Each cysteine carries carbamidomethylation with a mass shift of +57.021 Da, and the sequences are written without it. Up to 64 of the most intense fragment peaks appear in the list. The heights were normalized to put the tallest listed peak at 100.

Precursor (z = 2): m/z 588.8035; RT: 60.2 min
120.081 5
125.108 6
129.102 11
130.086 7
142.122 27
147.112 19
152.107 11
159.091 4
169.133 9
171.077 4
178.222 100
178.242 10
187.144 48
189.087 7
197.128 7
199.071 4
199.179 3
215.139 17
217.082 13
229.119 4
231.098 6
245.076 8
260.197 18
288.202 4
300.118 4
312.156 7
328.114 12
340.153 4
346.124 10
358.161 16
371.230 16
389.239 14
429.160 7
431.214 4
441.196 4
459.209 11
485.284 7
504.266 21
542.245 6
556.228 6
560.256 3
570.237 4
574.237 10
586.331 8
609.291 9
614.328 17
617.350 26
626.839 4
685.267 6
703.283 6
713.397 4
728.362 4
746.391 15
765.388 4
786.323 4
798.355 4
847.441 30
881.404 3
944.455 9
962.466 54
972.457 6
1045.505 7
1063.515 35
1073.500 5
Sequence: LTDTELDELK, near certain, 99%
Elemental formula: C50H85N11O21
Intensity explained: 60%
Interpreted peaks: {"147.112": "y1", "260.197": "y2", "389.239": "y3", "504.266": "y4", "617.350": "y5", "746.391": "y6", "847.441": "y7", "962.466": "y8", "1063.515": "y9", "215.139": "b2", "431.214": "b4", "560.256": "b5", "129.102": "y1-H2O", "130.086": "y1-NH3", "371.230": "y3-H2O", "944.455": "y8-H2O", "1045.505": "y9-H2O", "197.128": "b2-H2O", "312.156": "b3-H2O", "542.245": "b5-H2O", "187.144": "a2", "189.087": "int(TD-CO)", "199.071": "int(TD-H2O)", "217.082": "int(TD)", "229.119": "int(LD)", "231.098": "int(TE)", "245.076": "int(DE)", "328.114": "int(DTE-H2O)", "346.124": "int(DTE)", "358.161": "int(ELD)", "459.209": "int(DTEL)"}
Apparently also in the isolation window: RISQEVSGDALGEEFK [z=3] - b4 485.284, y5 609.291, b5 614.328, b6 713.397

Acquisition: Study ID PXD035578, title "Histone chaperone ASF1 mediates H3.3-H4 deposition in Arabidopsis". Organism of origin: Arabidopsis thaliana. Experimental condition: strain: Col-0; method: IP-MS, 140 min gradient, Orbitrap. Cleaved with trypsin. Frag. method: HCD.